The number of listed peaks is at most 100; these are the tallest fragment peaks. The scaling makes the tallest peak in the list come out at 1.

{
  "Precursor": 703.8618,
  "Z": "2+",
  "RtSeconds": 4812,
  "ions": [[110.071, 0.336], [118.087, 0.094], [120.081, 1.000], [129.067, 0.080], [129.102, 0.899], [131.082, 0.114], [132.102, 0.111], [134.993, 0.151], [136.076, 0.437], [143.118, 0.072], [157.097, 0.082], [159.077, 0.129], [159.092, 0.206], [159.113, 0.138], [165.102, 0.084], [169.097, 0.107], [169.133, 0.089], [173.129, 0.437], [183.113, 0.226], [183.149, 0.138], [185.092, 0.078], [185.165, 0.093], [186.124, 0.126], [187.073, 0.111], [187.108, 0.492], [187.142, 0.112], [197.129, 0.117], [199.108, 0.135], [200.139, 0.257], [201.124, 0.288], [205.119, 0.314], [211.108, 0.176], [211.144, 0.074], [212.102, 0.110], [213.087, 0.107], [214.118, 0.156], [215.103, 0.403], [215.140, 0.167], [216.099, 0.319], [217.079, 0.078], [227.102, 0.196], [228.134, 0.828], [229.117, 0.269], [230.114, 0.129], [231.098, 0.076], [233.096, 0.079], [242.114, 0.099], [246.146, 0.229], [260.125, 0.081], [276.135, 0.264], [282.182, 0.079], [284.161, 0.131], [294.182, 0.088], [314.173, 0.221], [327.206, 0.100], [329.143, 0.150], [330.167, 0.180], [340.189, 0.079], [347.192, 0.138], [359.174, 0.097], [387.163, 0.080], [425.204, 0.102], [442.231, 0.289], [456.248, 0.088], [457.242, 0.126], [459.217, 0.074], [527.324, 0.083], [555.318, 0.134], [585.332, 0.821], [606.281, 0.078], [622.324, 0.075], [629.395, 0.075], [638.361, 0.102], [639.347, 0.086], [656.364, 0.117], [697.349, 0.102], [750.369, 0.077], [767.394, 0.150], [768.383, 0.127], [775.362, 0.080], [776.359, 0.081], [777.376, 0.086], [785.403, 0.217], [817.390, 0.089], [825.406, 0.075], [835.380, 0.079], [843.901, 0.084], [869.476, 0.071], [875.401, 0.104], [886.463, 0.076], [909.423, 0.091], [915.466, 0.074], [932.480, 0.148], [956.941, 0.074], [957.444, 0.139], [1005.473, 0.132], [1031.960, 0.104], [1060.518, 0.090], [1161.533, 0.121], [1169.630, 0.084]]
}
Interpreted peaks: 132.102 (y(1) +L); 246.146 (y(2) +N); 347.192 (y(3) +T); 622.324 (y(5) +FQ); 228.134 (b(2) +LN); 327.206 (b(3) +V); 442.231 (b(4) +D); 555.318 (b(5) +L); 656.364 (b(6) +T); 785.403 (b(7) +E); 932.480 (b(8) +F); 1060.518 (b(9) +Q); 229.117 (y(2)-NH3); 330.167 (y(3)-NH3); 457.242 (y(4)-H2O); 835.380 (y(7)-NH3); 211.108 (b(2)-NH3); 425.204 (b(4)-NH3); 638.361 (b(6)-H2O); 639.347 (b(6)-NH3); 767.394 (b(7)-H2O); 768.383 (b(7)-NH3); 200.139 (a(2)); 527.324 (a(5)); 120.081 (Imm-F)
Top candidate: LNVDLTEFQTNL (confidence 99%)
Formula: C62H99N15O22 | Theoretical neutral mass: 1405.7089 Da | Precursor error: +0.1 ppm | Share of listed intensity explained: 31% | Bonds covered: 10 of 11 | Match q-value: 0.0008 | Residues the ladder does not order: L1-N2

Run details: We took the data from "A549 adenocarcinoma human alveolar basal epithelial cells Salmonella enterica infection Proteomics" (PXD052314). Species listed for the study: Escherichia coli and Homo sapiens. Recorded for this sample: strain: A549; material: cells. The peptides were measured without protease digestion. Fragmentation by HCD; spectra measured on Orbitrap Exploris 480.